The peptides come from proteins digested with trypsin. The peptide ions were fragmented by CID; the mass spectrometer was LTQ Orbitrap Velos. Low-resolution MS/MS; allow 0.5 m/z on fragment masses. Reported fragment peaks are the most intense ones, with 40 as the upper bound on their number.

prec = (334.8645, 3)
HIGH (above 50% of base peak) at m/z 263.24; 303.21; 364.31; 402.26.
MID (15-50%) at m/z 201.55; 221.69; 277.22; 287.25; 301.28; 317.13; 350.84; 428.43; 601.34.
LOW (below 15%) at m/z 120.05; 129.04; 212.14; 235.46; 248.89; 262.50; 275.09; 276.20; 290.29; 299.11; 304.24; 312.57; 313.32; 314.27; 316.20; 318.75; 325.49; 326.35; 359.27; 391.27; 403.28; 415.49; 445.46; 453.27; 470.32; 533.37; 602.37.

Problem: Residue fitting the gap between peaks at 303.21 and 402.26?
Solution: Subtraction gives 99.05, which matches the residue mass of valine (V) (99.07).

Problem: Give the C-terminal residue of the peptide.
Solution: K (lysine).

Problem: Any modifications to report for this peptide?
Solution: No, nothing to report.

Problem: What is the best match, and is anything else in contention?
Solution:
  FKPPMVGVK, very strong, 99%

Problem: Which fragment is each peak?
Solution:
129.04	y1-H2O
201.55	y4^2+
276.20	b2
301.28	b5^2+
303.21	y3
350.84	b6^2+
364.31	y7^2+
402.26	y4
403.28	y4 isotope
428.43	y8^2+
453.27	b4-NH3
470.32	b4
533.37	y5
601.34	b5
602.37	b5 isotope

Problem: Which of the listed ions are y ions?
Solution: y3, y4, y5, y7 and y8.

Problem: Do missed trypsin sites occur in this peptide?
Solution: None.

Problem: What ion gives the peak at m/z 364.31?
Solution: What appears at m/z 364.31 is y7^2+, namely the last 7 residues (PPMVGVK), charge 2+.

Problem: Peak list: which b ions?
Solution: b2, b4, b5 and b6.